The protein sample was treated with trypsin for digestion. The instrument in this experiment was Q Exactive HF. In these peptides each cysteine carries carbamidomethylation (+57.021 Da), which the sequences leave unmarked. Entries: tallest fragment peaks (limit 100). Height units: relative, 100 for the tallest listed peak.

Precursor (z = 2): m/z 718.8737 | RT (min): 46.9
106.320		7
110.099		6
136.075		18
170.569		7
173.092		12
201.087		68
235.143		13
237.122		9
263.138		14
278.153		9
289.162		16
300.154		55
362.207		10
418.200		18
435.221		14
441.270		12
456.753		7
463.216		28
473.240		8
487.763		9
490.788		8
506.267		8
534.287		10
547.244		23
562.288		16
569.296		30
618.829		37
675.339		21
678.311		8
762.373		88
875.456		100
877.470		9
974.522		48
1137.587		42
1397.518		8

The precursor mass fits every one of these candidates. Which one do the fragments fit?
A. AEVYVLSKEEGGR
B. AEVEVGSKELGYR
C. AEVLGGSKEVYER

(A)
Matched b and y ions by option: 15 for A, 5 for B and 5 for C.

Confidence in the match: secure
Ion assignments:
ion	m/z
imm(Y)	136.075
a2	173.092
b2	201.087
internal VY-CO	235.143
internal VY	263.138
y3	289.162
b3	300.154
internal VYV	362.207
y4	418.200
a4	435.221
b4	463.216
y9²⁺	487.763
a5	534.287
y5	547.244
b5	562.288
y10²⁺	569.296
y11²⁺	618.829
y6	675.339
y7	762.373
y8	875.456
y9	974.522
y10	1137.587